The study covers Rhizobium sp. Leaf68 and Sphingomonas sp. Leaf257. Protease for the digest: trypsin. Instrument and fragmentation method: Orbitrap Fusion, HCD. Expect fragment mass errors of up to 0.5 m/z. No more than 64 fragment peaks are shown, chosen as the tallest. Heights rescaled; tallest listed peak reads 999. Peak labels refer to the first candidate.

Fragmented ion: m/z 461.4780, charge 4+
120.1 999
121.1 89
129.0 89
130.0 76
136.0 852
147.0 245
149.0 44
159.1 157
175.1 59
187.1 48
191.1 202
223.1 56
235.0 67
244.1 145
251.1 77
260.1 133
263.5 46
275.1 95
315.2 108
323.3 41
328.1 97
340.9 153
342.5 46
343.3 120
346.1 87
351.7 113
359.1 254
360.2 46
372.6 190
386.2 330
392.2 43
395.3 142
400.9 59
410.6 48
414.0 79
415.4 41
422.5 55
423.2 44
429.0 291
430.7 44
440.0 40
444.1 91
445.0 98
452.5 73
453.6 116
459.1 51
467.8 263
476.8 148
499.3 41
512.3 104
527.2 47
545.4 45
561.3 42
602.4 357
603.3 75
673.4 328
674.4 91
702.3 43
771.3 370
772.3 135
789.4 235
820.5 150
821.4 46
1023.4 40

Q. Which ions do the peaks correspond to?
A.
120.1	imm. F
129.0	y1-H2O or b2-H2O^2
136.0	imm. Y
147.0	y1
159.1	imm. W
260.1	y2
275.1	b2
323.3	b6^2
328.1	b3-H2O
346.1	b3
351.7	b7^2
359.1	y3
360.2	y3 M+1
386.2	b8-H2O^2
395.3	b8^2
467.8	b9-H2O^2
476.8	b9^2
512.3	b10^2
545.4	y4
602.4	y5
603.3	y5 M+1
673.4	y6
674.4	y6 M+1
702.3	b7
771.3	b8-H2O
772.3	b8-H2O M+1
789.4	b8
820.5	y7
821.4	y7 M+1
1023.4	b10

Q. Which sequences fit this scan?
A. HHAPDSGSYAFAGWVLK (99%)

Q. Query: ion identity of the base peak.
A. The annotation at m/z 120.1 is imm. F, which stands for the immonium ion of phenylalanine.